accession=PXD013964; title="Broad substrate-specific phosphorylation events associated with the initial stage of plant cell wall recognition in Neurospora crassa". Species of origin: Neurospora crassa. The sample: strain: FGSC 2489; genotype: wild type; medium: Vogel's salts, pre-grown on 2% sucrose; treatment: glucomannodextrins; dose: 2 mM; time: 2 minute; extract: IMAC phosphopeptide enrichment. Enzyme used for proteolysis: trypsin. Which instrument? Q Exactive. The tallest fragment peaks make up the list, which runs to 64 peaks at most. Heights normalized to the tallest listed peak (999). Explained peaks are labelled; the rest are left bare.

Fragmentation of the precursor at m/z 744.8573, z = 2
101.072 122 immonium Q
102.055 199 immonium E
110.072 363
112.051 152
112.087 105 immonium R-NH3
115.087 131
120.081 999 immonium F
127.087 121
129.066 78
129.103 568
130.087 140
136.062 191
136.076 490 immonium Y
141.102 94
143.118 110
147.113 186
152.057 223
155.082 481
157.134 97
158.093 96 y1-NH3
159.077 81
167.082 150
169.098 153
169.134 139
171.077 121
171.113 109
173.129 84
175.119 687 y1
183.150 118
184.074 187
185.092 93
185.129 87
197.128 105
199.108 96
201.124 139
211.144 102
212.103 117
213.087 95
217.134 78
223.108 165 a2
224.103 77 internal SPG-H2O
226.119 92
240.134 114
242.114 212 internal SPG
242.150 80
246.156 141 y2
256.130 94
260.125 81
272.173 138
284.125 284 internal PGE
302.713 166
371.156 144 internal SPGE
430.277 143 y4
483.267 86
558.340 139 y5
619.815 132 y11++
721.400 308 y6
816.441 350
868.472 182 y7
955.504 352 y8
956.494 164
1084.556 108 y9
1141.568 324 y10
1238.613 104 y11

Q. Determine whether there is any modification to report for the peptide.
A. No, none to report.

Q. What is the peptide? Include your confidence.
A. YSPGESFYQAIAR, probability 0.99

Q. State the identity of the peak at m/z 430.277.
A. The ion y4 gives the peak at m/z 430.277; it corresponds to the last 4 residues (AIAR), charge 1+.

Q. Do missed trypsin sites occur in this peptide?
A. Count: 0.

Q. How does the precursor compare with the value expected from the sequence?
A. A theoretical m/z of 744.8595 puts the error at -3.0 ppm.

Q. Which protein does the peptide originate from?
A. Sterol 24-C-methyltransferase erg-4 (erg-4, Q9P3R1), residues 103 to 115.